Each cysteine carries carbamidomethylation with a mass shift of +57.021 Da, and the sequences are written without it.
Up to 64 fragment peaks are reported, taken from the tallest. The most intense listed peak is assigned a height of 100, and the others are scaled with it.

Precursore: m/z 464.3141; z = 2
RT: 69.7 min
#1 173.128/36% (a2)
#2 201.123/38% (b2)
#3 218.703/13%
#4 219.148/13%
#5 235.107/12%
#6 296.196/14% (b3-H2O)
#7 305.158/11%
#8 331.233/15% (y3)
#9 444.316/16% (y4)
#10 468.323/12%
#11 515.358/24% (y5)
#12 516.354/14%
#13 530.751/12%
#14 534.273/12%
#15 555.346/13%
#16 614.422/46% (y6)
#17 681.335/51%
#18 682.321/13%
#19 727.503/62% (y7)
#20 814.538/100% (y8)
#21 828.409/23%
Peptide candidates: {"ISLVAIALK": "99%"}
Mods: none | Chemical formula: C44H82N10O11 | Mass error: -3.0 ppm | Share of listed intensity explained: 64% | Cleavages seen: 6 of 8 | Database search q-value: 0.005 | Termini: one end was not made by the enzyme

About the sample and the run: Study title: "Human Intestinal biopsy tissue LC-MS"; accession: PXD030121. The sample was sourced from Homo sapiens. Proteomic analysis of colon biopsy tissue from ulcerative colitis patients, comparing responders and non-responders to infliximab, and severe versus mild disease without infliximab history. The aim is to identify candidate drug targets and predictors of non-response to infliximab. Sample conditions: material: colon biopsy tissue; clinical group: severe ulcerative colitis; treatment: none (no infliximab history). Protease for the digest: trypsin. Fragmentation: HCD; instrument: Orbitrap Exploris 480.